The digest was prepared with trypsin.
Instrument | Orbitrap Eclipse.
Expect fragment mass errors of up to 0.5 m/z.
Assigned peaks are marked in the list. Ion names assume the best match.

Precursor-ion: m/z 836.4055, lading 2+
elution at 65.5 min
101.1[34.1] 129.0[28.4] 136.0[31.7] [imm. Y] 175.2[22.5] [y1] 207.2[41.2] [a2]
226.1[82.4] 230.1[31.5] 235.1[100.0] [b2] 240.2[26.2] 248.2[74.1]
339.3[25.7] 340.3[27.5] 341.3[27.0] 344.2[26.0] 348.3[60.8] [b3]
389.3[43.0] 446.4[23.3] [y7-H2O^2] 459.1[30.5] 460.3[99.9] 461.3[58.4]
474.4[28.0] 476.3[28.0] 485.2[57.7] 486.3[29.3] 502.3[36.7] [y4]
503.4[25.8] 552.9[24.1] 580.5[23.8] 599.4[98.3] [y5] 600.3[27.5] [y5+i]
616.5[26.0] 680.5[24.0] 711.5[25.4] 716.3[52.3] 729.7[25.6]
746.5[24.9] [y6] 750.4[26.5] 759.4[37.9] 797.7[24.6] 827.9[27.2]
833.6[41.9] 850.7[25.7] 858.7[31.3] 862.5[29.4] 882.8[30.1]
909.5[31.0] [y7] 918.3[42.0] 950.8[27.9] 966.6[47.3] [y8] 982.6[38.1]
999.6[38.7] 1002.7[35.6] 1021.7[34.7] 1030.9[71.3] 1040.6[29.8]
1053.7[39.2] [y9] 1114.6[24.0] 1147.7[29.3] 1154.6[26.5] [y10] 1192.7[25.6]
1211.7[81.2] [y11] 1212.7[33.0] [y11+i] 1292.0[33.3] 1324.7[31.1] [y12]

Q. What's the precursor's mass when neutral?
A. By the relation M = (m/z − 1.00728) × 2, M is 1670.796 Da.

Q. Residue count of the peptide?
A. Peptide length = 15 residues.

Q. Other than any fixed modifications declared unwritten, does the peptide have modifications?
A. Modified: yes (oxidation on M10).

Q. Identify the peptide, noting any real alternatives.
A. SFLIGTSGYM(+15.99)PPETR
Match probability: 99%
Next best: none close

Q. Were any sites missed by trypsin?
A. The peptide contains none.

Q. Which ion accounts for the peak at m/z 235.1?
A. m/z 235.1 is labelled b2, which refers to the first 2 residues (SF), charge 1+.